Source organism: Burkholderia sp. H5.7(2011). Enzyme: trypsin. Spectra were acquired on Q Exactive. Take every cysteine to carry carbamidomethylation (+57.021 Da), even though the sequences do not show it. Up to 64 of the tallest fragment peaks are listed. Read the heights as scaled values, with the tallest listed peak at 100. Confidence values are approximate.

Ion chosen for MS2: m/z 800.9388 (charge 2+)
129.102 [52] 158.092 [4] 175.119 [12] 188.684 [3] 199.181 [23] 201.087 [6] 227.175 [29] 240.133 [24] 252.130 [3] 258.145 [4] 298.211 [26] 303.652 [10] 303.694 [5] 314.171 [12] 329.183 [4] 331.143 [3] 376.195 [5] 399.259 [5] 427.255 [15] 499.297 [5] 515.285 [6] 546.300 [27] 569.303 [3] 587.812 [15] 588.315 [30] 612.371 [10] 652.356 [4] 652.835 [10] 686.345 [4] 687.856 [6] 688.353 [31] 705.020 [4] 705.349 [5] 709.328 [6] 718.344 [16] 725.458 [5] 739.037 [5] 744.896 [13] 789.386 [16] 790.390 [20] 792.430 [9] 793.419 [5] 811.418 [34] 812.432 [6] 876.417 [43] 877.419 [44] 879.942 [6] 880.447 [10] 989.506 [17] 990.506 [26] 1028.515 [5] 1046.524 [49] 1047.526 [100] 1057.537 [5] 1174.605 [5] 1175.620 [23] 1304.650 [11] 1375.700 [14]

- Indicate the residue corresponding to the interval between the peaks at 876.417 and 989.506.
  The observed gap, 113.089, agrees with the residue mass of leucine or isoleucine (L/I), 113.084.

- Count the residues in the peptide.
  17 residues in total.

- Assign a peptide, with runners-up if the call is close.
    LLAEKGLSAGDVAGSGR 0.99

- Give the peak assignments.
  158.09 = y1-NH3 | 175.12 = y1 | 199.18 = a2 | 227.18 = b2 | 240.13 = internal GLS-H2O | 258.15 = internal GLS | 298.21 = b3 | 314.17 = internal LAE | 329.18 = internal AEK | 376.20 = y4 | 399.26 = a4 | 427.26 = b4 | 546.30 = y6 | 587.81 = y13++ | 612.37 = b6 | 687.86 = y15++ | 718.34 = y8 | 725.46 = b7 | 789.39 = y9 | 792.43 = prec-NH3++ | 876.42 = y10 | 877.42 = y10 isotope | 989.51 = y11 | 1028.52 = y12-H2O | 1046.52 = y12

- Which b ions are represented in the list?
  b2, b3, b4, b6 and b7.

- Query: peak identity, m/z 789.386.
  mz=789.386; ion=y9; description=the last 9 residues (AGDVAGSGR), charge 1+

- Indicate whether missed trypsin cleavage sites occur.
  Cleavage was missed after K5, for a total of 1.